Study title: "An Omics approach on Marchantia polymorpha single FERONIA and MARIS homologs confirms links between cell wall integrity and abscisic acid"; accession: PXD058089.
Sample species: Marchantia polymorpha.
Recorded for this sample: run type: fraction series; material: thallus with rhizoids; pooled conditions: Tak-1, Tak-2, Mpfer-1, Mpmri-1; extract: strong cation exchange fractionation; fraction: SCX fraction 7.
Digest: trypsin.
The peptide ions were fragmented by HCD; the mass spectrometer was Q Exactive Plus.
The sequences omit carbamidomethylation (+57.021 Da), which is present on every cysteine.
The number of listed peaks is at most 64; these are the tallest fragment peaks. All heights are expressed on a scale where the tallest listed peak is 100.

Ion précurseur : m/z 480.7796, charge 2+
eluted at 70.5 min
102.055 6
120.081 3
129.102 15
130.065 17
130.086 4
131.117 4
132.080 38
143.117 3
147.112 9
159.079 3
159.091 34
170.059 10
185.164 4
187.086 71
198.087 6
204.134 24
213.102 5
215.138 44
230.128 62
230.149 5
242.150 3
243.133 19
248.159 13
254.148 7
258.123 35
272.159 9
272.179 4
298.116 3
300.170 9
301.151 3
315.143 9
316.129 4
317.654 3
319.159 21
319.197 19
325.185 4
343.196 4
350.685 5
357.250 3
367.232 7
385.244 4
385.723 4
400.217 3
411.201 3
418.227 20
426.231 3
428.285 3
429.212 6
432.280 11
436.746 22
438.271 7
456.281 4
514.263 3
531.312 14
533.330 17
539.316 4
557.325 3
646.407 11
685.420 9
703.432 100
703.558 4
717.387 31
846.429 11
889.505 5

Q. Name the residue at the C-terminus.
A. Lysine, i.e. K.

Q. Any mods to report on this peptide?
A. No.

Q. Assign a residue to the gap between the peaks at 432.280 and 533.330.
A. The separation is 101.050, consistent with threonine (T) at residue mass 101.048.

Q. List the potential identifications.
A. AWGLTIATK - 99%

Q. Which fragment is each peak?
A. 129.102 = y1-H2O, 130.086 = y1-NH3, 147.112 = y1, 159.091 = Imm-W, 215.138 = internal LT, 230.128 = a2, 230.149 = y2-H2O, 248.159 = y2, 254.148 = internal GLT-H2O, 258.123 = b2, 272.159 = internal GLT, 315.143 = b3, 319.197 = y3, 385.244 = internal GLTI, 432.280 = y4, 436.746 = y8-NH3^2, 533.330 = y5, 646.407 = y6, 685.420 = y7-H2O, 703.432 = y7, 889.505 = y8
Likely also present: IEWLVDGK, 2+, precursor 480.26. Ions: 204.134 = y2, 243.133 = b2, 319.159 = y3, 418.227 = y4, 429.212 = b3, 531.312 = y5, 717.387 = y6, 846.429 = y7